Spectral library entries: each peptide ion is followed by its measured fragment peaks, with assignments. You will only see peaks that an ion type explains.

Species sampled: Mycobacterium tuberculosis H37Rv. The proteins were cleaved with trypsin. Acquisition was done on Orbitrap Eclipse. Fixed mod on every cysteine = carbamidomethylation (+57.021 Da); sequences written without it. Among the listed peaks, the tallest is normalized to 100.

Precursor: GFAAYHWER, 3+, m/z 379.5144
110.071 37 imm(H)
112.087 3 imm(R-NH3)
115.086 8 int(AA-CO)
120.081 100 imm(F)
136.076 35 imm(Y)
143.082 3 int(AA)
158.092 8 y1-NH3
159.091 3 imm(W)
175.119 53 y1
177.102 48 a2
205.098 3 b2
273.135 4 int(YH-CO)
301.131 9 int(YH)
304.162 6 y2
314.154 32 y4 2+
324.146 6 b6 2+
395.684 8 y5 2+
487.211 4 int(YHW)
490.242 48 y3
610.272 3 y4-NH3
627.303 24 y4
790.367 11 y5
861.394 4 y6
Estimated confidence: 0.99

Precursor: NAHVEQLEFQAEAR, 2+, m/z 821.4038
110.071 44 imm(H)
158.093 6 a2
175.119 17 y1
209.105 7 int(AH)
209.140 27 int(HV-CO)
237.135 24 int(HV)
243.135 8 int(LE)
246.157 31 y2
305.137 26 b3-H2O
306.119 9 b3-NH3
323.147 91 b3
394.221 5 a4
422.215 18 b4
446.242 9 y4
494.235 5 int(HVEQ)
551.256 9 b5
574.297 6 y5
679.322 8 b6
721.364 20 y6
728.862 18 y12 2+
729.367 23 y12 2+ isotope
812.896 11 parent-NH3 2+
850.406 26 y7
963.488 29 y8
1074.524 7 y9-NH3
1075.526 7 y9-NH3 isotope
1091.553 26 y9
1202.590 7 y10-H2O
1203.574 13 y10-NH3
1220.590 100 y10
1319.661 51 y11
1320.662 55 y11 isotope
Estimated confidence: 0.99

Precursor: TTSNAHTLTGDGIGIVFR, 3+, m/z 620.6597
110.071 3 imm(H)
120.081 4 imm(F)
143.118 7 int(GI-CO)
171.113 3 int(GI)
175.107 12 a2
175.120 4 y1
185.091 3 b2-H2O
203.103 11 b2
305.162 5 y2-NH3
322.187 4 y2
404.229 3 y3-NH3
410.179 3 int(SNAH)
421.256 18 y3
517.311 5 y4-NH3
534.341 11 y4
569.762 3 b12-H2O 2+
578.770 3 b12 2+
591.363 100 y5
693.382 4 y13 2+
704.445 6 y6
713.323 5 b7
761.467 20 y7
808.393 3 b8-H2O
820.433 8 y16-H2O 2+
826.406 6 b8
829.437 13 y16 2+
876.494 6 y8
879.959 2 y17 2+
880.459 3 y17 2+ isotope
927.449 4 b9
933.515 15 y9
1016.552 3 y10-H2O
1034.563 14 y10
1099.506 3 b11
1138.511 5 b12-H2O
1147.649 6 y11
1156.523 25 b12
1248.696 8 y12
1326.628 3 b14
Estimated confidence: 0.99

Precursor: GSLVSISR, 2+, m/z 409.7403
112.087 2 imm(R-NH3)
127.050 2 b2-H2O
158.092 8 y1-NH3
173.128 13 int(SL-CO)
175.119 22 y1
183.114 2 int(SL-H2O)
185.165 13 int(LV-CO)
187.108 3 int(VS)
201.124 6 int(SL)
213.160 3 int(LV)
240.135 31 b3-H2O
245.125 17 y2-NH3
258.147 3 b3
262.151 6 y2
358.212 2 y3-NH3
375.236 10 y3
400.734 3 parent-H2O 2+
444.254 4 y4-H2O
445.242 3 y4-NH3
462.269 100 y4
543.328 6 y5-H2O
544.316 2 y5-NH3
561.338 68 y5
674.422 11 y6
Estimated confidence: 0.99